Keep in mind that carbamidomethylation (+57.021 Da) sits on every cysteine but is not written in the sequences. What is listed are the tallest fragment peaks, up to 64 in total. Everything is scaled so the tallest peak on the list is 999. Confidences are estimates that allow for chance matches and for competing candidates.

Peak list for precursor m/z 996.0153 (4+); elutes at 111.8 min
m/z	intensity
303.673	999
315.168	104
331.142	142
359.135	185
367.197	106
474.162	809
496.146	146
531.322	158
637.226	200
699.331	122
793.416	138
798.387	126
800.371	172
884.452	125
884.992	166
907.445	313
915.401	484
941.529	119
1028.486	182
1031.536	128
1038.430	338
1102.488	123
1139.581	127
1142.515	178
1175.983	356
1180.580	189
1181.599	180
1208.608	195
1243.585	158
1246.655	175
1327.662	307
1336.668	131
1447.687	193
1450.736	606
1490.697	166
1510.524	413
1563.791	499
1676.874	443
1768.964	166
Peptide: SKLTSSITSGSMFYLTNTSANIILNQSTLNFDANKAK
Posterior probability: 90%
Calculated mass: 3980.0201 Da | Explained intensity: 34% | Bonds covered: 12 of 36 | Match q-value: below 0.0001 | Measured neutral mass: 3980.032 Da | Order taken from the database: S1-M12, L15-T18, S19-I22, S27-L29, F31-D32, A33-K37
Peaks accounted for:
303.673	999	?
315.168	104	y6-17^2
331.142	142	?
359.135	185	?
367.197	106	?
474.162	809	?
496.146	146	?
531.322	158	y5
637.226	200	?
699.331	122	?
793.416	138	y7
798.387	126	?
800.371	172	?
884.452	125	?
884.992	166	?
907.445	313	y8
915.401	484	?
941.529	119	?
1028.486	182	?
1031.536	128	y19^2
1038.430	338	?
1102.488	123	?
1139.581	127	?
1142.515	178	?
1175.983	356	?
1180.580	189	b12
1181.599	180	?
1208.608	195	y11
1243.585	158	?
1246.655	175	?
1327.662	307	b13
1336.668	131	y12
1447.687	193	?
1450.736	606	y13
1490.697	166	b14
1510.524	413	?
1563.791	499	y14
1676.874	443	y15
1768.964	166	?

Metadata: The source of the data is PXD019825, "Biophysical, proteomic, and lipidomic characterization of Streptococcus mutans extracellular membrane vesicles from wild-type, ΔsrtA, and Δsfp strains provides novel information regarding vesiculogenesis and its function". Species of origin: Streptococcus mutans serotype C. The sample: material: cytoplasmic membrane; medium: Terleckyj defined medium; genotype: wild type. Digestion was done with trypsin. The spectra were recorded on Q Exactive HF.